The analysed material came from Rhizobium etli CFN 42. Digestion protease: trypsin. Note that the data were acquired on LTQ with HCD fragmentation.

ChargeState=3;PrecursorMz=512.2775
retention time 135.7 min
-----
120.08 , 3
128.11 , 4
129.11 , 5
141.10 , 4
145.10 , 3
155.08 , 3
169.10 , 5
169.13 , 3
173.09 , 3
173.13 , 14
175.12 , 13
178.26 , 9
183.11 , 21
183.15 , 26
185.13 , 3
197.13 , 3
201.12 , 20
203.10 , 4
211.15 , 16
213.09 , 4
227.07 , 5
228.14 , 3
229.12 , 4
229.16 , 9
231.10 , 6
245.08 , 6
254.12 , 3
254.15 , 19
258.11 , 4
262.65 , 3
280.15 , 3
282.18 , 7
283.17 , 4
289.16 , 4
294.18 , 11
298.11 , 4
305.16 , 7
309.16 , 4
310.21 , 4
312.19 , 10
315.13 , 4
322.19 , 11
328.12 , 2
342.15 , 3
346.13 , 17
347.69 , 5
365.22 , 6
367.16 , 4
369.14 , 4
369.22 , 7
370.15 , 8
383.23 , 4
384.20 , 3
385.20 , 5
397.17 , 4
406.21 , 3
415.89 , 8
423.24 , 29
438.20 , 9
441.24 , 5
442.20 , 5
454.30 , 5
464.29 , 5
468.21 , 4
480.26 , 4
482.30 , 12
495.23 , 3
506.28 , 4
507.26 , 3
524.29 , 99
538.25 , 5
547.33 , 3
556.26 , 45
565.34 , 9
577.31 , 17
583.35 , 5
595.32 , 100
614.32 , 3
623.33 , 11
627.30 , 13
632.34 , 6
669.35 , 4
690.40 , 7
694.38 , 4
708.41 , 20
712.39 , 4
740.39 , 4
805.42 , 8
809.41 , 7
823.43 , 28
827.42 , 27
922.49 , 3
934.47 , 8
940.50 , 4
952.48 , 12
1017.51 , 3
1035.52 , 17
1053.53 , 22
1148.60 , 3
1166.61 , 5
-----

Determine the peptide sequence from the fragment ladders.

The precursor's neutral mass is 1533.811 Da, given m/z 512.2775 and charge 3+.

y series (read from the C-terminus; start 19.018, water plus a proton):
y1 175.12: +156.10 = R
y2 322.19: +147.07 = F
y3 423.24: +101.05 = T
y4 524.29: +101.05 = T
y5 595.32: +71.03 = A
y6 708.41: +113.09 = L/I
y7 823.43: +115.02 = D
y8 952.48: +129.05 = E
y9 1053.53: +101.05 = T
y10 1166.61: +113.08 = L/I
What is left from the last y ion to MH+: 368.21 = a gap of unknown composition

From the N-terminus, the b series, with one proton (1.007) as its origin:
b2 201.12: +200.11 = a gap that fits L/I + S, or T + V (order open)
b4 369.22: +168.10 = a gap that fits A + P (order open)
b5 482.30: +113.08 = L/I
b6 583.35: +101.05 = T
b7 712.39: +129.04 = E
b8 827.42: +115.03 = D
b9 940.50: +113.08 = L/I

Reading, N- to C-terminus: [200.11 Da][168.10 Da]LTEDLATTFR (unresolved stretches are given as masses). Leu and Ile weigh the same, so both are written L.

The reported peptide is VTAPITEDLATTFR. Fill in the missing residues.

200.11 = VT (calculated 200.116)
168.10 = AP (calculated 168.090)
The peptide's calculated mass is 1533.804 Da.

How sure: 99%
Matched peaks:
120.08 imm F
141.10 int(AP-CO)
145.10 int(TA-CO)
155.08 int(TA-H2O)
169.10 int(AP)
173.09 int(TA)
173.13 a2
175.12 y1
183.11 b2-H2O
183.15 int(PI-CO)
185.13 int(LA)
201.12 b2
203.10 int(TT)
211.15 int(PI)
213.09 int(TE-H2O)
227.07 int(ED-H2O)
229.12 int(DL)
231.10 int(TE)
245.08 int(ED)
254.15 b3-H2O
262.65 y4^2
282.18 int(API)
289.16 y5-H2O^2
294.18 int(PIT-H2O)
305.16 y2-NH3
312.19 int(PIT)
322.19 y2
328.12 int(TED-H2O)
346.13 int(TED)
369.22 b4
383.23 int(TAPI)
406.21 y3-NH3
423.24 y3
454.30 a5
464.29 b5-H2O
482.30 b5
506.28 precursor-H2O^3
507.26 y4-NH3
524.29 y4
556.26 int(PITED)
565.34 b6-H2O
577.31 y5-H2O
583.35 b6
595.32 y5
623.33 y11-H2O^2
632.34 y11^2
669.35 int(PITEDL)
690.40 y6-H2O
694.38 b7-H2O
708.41 y6
712.39 b7
805.42 y7-H2O
809.41 b8-H2O
823.43 y7
827.42 b8
922.49 b9-H2O
934.47 y8-H2O
940.50 b9
952.48 y8
1035.52 y9-H2O
1053.53 y9
1148.60 y10-H2O
1166.61 y10